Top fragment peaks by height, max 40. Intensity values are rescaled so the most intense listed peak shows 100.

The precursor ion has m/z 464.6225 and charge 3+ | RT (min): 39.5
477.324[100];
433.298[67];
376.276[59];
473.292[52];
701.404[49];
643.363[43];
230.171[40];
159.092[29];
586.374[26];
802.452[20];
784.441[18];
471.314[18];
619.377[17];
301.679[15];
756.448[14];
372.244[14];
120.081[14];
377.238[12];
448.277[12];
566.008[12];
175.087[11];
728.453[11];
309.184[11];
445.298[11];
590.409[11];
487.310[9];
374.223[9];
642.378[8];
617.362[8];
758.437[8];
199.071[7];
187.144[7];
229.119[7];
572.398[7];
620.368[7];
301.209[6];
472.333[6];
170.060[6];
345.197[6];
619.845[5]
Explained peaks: int. LD at 229.119, cleaved tag at 230.171, b2 at 374.223, y1 at 376.276, a3 at 445.298, b3 at 473.292, y2 at 477.324, y3-H2O at 572.398, b4 at 586.374, y3 at 590.409, b5 at 701.404, b6-H2O at 784.441, b6 at 802.452
First choice: [TMT6plex]-SGVLDTLTK[TMT6plex] (prob. 0.99)
Elemental formula: C56[13C]8H112N12[15N]2O19
Precursor mass error: +1.4 ppm
Share of listed intensity explained: 52%
Cleavages seen: 7 of 8
Source protein: RCG31143 (Mycbp, A6IS38)
Residues: 21-29
Taxon: Rattus norvegicus
Measured neutral mass: 1390.846 Da
Stretches of unproven order: S1-G2

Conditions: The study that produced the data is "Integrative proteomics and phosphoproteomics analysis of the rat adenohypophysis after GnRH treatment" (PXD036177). Source organism: Rattus norvegicus. Conditions of this sample: material: adenohypophysis; multiplexed conditions: negative control and GnRH (gonadorelin) treated. Protease for the digest: trypsin. The peptide ions were fragmented by HCD; the mass spectrometer was Q Exactive HF.